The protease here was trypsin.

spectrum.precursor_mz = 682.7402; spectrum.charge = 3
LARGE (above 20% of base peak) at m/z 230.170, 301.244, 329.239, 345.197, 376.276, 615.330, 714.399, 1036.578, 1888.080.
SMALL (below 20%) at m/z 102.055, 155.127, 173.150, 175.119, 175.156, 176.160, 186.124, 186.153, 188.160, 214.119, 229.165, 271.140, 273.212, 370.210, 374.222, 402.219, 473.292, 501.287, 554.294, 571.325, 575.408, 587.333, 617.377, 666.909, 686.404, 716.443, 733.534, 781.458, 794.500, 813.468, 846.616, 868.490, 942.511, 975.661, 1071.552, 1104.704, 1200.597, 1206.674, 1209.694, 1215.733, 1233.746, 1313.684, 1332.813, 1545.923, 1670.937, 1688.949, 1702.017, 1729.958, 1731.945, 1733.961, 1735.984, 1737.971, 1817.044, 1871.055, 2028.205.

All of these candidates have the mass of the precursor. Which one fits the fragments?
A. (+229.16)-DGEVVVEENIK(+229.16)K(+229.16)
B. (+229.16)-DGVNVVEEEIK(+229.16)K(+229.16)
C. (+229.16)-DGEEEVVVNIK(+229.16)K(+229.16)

B fits best. Compare the matched b and y ions: 9 for A, 23 for B and 9 for C.

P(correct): 99%
Peak identities:
m/z 102.055: immonium E
m/z 186.124: internal-VN-CO
m/z 214.119: internal-VN
m/z 230.170: whole tag
m/z 271.140: internal-GVN
m/z 345.197: b1
m/z 370.210: internal-GVNV
m/z 374.222: a2
m/z 376.276: y1
m/z 402.219: b2
m/z 473.292: a3
m/z 501.287: b3
m/z 587.333: a4
m/z 615.330: b4
m/z 617.377: y6(2+)
m/z 666.909: y7(2+)
m/z 686.404: a5
m/z 714.399: b5
m/z 716.443: y8(2+)
m/z 733.534: y2
m/z 813.468: b6
m/z 846.616: y3
m/z 942.511: b7
m/z 975.661: y4
m/z 1071.552: b8
m/z 1104.704: y5
m/z 1200.597: b9
m/z 1215.733: y6-H2O
m/z 1233.746: y6
m/z 1313.684: b10
m/z 1332.813: y7
m/z 1545.923: y9
m/z 1670.937: b11
m/z 1702.017: y11